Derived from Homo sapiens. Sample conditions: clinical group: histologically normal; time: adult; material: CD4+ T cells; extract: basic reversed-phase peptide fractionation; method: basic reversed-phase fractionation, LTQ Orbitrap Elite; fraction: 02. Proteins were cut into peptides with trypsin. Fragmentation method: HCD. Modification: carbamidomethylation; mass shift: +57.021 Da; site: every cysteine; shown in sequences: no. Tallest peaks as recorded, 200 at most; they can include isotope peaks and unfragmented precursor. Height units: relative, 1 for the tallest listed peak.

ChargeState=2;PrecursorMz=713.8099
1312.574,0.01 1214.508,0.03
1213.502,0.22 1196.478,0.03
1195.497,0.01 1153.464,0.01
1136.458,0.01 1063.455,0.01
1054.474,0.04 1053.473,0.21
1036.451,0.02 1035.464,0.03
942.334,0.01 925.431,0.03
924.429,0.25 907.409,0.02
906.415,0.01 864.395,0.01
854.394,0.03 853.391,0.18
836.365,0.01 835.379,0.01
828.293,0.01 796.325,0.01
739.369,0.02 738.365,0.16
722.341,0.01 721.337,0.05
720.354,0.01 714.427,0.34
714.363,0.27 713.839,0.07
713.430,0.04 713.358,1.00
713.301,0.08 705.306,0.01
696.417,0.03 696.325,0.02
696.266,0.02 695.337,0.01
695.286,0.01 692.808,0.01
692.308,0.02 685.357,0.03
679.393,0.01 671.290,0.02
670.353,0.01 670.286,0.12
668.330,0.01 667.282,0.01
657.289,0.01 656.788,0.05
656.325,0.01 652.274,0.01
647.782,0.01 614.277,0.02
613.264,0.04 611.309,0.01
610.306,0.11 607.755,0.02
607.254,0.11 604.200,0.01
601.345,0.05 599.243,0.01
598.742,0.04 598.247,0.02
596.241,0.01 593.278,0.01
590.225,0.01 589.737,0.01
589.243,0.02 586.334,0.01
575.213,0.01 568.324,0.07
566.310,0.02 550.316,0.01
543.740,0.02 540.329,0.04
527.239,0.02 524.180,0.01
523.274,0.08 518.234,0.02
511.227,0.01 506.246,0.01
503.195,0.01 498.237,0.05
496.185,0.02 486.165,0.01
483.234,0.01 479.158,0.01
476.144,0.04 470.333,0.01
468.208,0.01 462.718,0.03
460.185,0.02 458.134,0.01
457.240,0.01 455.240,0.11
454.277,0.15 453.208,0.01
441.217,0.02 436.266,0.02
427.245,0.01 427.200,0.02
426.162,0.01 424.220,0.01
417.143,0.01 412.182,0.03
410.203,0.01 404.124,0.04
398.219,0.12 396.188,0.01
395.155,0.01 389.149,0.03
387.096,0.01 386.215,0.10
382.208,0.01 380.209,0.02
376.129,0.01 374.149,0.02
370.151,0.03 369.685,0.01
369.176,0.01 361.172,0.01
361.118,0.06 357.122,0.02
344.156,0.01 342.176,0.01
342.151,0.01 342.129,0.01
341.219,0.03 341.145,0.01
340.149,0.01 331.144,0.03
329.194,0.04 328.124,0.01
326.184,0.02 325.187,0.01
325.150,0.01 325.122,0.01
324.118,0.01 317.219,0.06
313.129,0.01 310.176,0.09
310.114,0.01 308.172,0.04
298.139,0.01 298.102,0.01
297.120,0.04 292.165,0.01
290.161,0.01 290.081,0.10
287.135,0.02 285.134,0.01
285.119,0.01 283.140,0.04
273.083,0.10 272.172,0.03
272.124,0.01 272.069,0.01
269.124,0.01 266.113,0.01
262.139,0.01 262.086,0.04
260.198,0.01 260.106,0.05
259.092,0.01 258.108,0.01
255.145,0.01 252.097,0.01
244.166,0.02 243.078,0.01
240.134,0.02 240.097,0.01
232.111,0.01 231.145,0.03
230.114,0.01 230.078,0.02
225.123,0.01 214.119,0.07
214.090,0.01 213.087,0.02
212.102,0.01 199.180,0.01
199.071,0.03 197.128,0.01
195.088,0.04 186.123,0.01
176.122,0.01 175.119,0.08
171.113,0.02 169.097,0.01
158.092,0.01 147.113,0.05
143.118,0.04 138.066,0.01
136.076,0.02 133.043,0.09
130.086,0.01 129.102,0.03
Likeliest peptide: [Carbamyl]-AVCEADQSHGGPR 0.99
Chemical formula: C55H87N21O22S | Theoretical neutral mass: 1425.6055 Da | Mass error: -0.2 ppm | Intensity explained: 39% | Bond coverage: 12 of 12 | Source protein: TRAF-type zinc finger domain-containing protein 1 (TRAFD1, O14545) | Precursor neutral mass: 1425.605 Da
Peaks accounted for: 133.043 imm. C(cam) | 158.092 y1-NH3 | 175.119 y1 | 176.122 y1 13C | 186.123 a2 | 195.088 internal HG | 212.102 internal GGP | 214.119 b2 | 232.111 internal VC-CO | 255.145 y2-NH3 | 260.106 internal VC | 262.086 internal CE-CO | 272.069 internal CE-H2O | 272.172 y2 | 290.081 internal CE | 329.194 y3 | 361.118 internal CEA | 361.172 y7-NH3 2+ | 369.685 y7 2+ | 374.149 b3 | 386.215 y4 | 389.149 internal VCE | 427.200 y8 2+ | 460.185 internal VCEA | 462.718 y9 2+ | 476.144 internal CEAD | 503.195 b4 | 506.246 y5-NH3 | 518.234 y10-H2O 2+ | 523.274 y5 | 527.239 y10 2+ | 593.278 y6-NH3 | 598.247 y11-H2O 2+ | 598.742 y11-NH3 2+ | 599.243 y11-NH3 2+ 13C | 607.254 y11 2+ | 607.755 y11 2+ 13C | 610.306 y6 | 611.309 y6 13C | 647.782 y12-H2O 2+ | 656.788 y12 2+ | 657.289 y12 2+ 13C | 720.354 y7-H2O | 721.337 y7-NH3 | 722.341 y7-NH3 13C | 738.365 y7 | 739.369 y7 13C | 835.379 y8-H2O | 836.365 y8-NH3 | 853.391 y8 | 854.394 y8 13C | 906.415 y9-H2O | 907.409 y9-NH3 | 924.429 y9 | 925.431 y9 13C | 1035.464 y10-H2O | 1036.451 y10-NH3 | 1053.473 y10 | 1054.474 y10 13C | 1195.497 y11-H2O | 1196.478 y11-NH3 | 1213.502 y11 | 1214.508 y11 13C | 1312.574 y12